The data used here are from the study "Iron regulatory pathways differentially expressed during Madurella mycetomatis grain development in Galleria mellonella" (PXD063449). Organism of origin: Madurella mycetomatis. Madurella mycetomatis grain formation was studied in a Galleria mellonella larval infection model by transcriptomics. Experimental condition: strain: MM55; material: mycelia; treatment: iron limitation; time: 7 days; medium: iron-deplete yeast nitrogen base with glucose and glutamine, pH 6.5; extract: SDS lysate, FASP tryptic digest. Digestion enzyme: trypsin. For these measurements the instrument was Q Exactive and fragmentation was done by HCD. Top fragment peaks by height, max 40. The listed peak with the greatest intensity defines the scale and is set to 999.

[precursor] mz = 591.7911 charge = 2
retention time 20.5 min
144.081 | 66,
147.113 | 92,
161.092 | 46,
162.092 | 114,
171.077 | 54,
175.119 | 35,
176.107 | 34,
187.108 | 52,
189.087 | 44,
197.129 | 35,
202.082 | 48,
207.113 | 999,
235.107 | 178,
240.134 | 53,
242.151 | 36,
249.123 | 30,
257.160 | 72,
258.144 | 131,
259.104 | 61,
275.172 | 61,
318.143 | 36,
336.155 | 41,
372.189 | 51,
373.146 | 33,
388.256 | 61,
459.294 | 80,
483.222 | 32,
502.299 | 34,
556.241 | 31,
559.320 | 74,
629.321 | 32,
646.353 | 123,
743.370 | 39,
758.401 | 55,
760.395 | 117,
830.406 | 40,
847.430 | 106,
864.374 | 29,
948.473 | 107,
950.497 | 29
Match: SFTSNSGNLQK
Reliability: confident
Modified residues: none
Molecular formula: C49H79N15O19
Calculated mass: 1181.5677 Da
Intensity explained: 81%
Bond coverage: 9 of 10
From protein: Glutamine synthetase (MMYC01_206307, A0A175VX73)
Residues: 9-19
Neutral mass: 1181.568 Da
Cleavage: one end was not made by the enzyme
Fragment matches:
147.11	y1
161.09	int(TS-CO)
171.08	int(TS-H2O)
189.09	int(TS)
202.08	int(SN)
207.11	a2
235.11	b2
242.15	int(LQ)
249.12	int(FT)
257.16	y2-H2O
258.14	y2-NH3
259.10	int(NSG)
275.17	y2
318.14	b3-H2O
336.16	b3
372.19	y7-NH3++
373.15	int(NSGN)
388.26	y3
502.30	y4
559.32	y5
629.32	y6-NH3
646.35	y6
743.37	y7-NH3
760.40	y7
830.41	y8-NH3
847.43	y8
948.47	y9